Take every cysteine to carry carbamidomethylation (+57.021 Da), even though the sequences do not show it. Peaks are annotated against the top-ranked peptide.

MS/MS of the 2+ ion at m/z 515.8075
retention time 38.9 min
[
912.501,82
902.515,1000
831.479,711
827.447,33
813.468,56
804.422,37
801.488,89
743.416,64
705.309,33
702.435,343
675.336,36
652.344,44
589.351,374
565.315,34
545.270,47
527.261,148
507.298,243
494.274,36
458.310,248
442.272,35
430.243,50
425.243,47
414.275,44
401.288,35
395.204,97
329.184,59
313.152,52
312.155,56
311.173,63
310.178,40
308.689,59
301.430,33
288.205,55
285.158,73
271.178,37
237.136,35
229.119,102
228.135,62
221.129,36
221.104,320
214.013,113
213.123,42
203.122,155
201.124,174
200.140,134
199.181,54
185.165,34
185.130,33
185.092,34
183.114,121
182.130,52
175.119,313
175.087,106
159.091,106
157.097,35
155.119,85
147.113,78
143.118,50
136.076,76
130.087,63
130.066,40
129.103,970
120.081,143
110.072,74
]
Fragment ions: 175.119 y1 | 288.205 y2 | 401.288 y3 | 458.310 y4 | 589.351 y5 | 702.435 y6 | 831.479 y7 | 902.515 y8 | 200.140 b2 | 329.184 b3 | 442.272 b4 | 743.416 b7 | 271.178 y2-NH3 | 813.468 y7-H2O | 182.130 b2-H2O | 183.114 b2-NH3 | 311.173 b3-H2O | 312.155 b3-NH3 | 425.243 b4-NH3 | 213.123 b4-NH3++ | 414.275 a4 | 507.298 precursor-NH3++
ID: KAELMGLIR - secure
Modified residues: none; Error: -0.0 ppm; Intensity explained: 51%; Cleavages seen: 8 of 8; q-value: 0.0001; Protein: Uncharacterized protein isoform X1 (ifi44f4, A0AC58IEY2); Taxon: Danio rerio; Observed mass: 1029.600 Da

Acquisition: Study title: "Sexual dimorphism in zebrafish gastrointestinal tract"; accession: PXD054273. The sample derives from Danio rerio. The sample: material: gastrointestinal tract. Cleaved with trypsin. Setup: Q Exactive HF, HCD.